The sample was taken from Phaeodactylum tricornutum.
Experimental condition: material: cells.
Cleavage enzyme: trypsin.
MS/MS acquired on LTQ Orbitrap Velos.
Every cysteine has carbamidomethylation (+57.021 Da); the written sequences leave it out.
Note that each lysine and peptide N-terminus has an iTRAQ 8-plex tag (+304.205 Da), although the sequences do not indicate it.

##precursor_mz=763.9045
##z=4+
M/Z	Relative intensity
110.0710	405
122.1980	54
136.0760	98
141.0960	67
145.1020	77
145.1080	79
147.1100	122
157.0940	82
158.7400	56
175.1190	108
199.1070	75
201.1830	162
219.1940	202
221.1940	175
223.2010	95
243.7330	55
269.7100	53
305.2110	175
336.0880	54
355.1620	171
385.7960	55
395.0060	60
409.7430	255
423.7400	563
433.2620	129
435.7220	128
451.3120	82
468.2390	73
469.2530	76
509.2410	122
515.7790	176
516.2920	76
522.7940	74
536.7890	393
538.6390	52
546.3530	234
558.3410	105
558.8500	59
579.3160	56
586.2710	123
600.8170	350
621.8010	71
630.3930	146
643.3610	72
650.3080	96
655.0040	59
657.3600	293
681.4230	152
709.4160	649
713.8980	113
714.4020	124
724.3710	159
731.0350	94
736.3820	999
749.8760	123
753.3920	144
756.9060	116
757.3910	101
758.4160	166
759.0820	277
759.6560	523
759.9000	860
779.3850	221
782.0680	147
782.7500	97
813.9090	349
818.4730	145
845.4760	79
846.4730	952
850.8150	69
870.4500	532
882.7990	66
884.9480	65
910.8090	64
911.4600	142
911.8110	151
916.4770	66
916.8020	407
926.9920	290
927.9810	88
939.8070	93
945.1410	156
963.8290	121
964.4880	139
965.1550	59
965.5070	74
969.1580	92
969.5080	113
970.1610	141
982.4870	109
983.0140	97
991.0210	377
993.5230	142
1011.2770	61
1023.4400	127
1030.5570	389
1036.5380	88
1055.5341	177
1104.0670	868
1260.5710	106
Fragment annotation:
  175.1190 y1
  1023.4400 y9
  813.9090 y12 2+
  870.4500 y13 2+
  926.9920 y14 2+
  991.0210 y15 2+
  1055.5341 y16 2+
  1104.0670 y17 2+
  736.3820 y17 3+
  782.0680 y18 3+
  546.3530 b2
  709.4160 b3
  846.4730 b4
  423.7400 b4 2+
  536.7890 b6 2+
  600.8170 b7 2+
  657.3600 b8 2+
  713.8980 b9 2+
  681.4230 a3
  355.1620 int(PEQ)
  110.0710 immonium H
  136.0760 immonium Y
  305.2110 tag ion
  714.4020 b9 2+ M+1
Interpretation: QLYHPEQIINGKEDAANNYAR (prob. 0.99)
Modified residues: only the fixed ones; Error: -3.2 ppm; Share of listed intensity explained: 47%; Bond coverage: 10 of 20; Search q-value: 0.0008; Organism: Phaeodactylum tricornutum